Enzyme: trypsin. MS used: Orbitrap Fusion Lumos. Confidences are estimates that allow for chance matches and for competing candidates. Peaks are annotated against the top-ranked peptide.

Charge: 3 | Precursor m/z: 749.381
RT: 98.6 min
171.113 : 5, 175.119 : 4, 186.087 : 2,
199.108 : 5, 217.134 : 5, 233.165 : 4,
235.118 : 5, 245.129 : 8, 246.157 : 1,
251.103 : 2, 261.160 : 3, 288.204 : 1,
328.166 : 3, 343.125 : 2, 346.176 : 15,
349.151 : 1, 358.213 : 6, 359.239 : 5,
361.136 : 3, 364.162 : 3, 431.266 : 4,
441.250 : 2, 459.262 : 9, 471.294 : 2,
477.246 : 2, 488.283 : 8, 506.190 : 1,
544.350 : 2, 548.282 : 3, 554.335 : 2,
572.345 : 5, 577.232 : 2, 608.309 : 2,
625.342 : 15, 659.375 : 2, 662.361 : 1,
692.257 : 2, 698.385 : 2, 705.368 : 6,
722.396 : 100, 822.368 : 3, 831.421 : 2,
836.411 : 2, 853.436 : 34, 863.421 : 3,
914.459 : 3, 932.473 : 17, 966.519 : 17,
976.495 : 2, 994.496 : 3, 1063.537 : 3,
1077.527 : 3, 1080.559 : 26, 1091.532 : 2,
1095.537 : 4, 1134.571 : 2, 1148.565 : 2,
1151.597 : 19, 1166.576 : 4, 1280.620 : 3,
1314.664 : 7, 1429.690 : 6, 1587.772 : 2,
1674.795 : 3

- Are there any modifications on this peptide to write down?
  No, none.

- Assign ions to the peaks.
  175.119 [y1+ +R]; 246.157 [y2+ +A]; 359.239 [y3+ +L]; 488.283 [y4+ +E]; 625.342 [y5+ +H]; 722.396 [y6+ +P]; 853.436 [y7+ +M]; 966.519 [y8+ +L]; 1080.559 [y9+ +N]; 1151.597 [y10+ +A]; 1314.664 [y11+ +Y]; 1429.690 [y12+ +D]; 1587.772 [y14+ +GT]; 1674.795 [y15+ +S]; 199.108 [b2+ +TP]; 346.176 [b3+ +F]; 459.262 [b4+ +L]; 572.345 [b5+ +L]; 659.375 [b6+ +S]; 932.473 [b9+ +GTD]; 1095.537 [b10+ +Y]; 1166.576 [b11+ +A]; 1280.620 [b12+ +N]; 705.368 [y6-NH3+]; 836.411 [y7-NH3+]; 1063.537 [y9-NH3+]; 1134.571 [y10-NH3+]; 328.166 [b3-H2O+]; 441.250 [b4-H2O+]; 554.335 [b5-H2O+]; 698.385 [b7-H2O+]; 914.459 [b9-H2O+]; 1077.527 [b10-H2O+]; 1148.565 [b11-H2O+]; 171.113 [a2+]; 431.266 [a4+]; 544.350 [a5+]; 186.087 [int(AN)]; 217.134 [int(PF-CO)]; 233.165 [int(FL-CO)]; 235.118 [int(PH)]; 245.129 [int(PF)]; 261.160 [int(FL)]; 349.151 [int(YAN)]; 358.213 [int(PFL)]; 361.136 [int(SGTD)]; 364.162 [int(PHE)]; 471.294 [int(PFLL)]; 477.246 [int(PHEL)]; 548.282 [int(PHELA)]

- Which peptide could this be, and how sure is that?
  TPFLLSGTDYANLMPHELAR, 99%

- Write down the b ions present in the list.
  b2, b3, b4, b5, b6, b9, b10, b11 and b12.

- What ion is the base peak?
  The peak at m/z 722.396 belongs to y6+, i.e. the last 6 residues (PHELAR), charge 1+.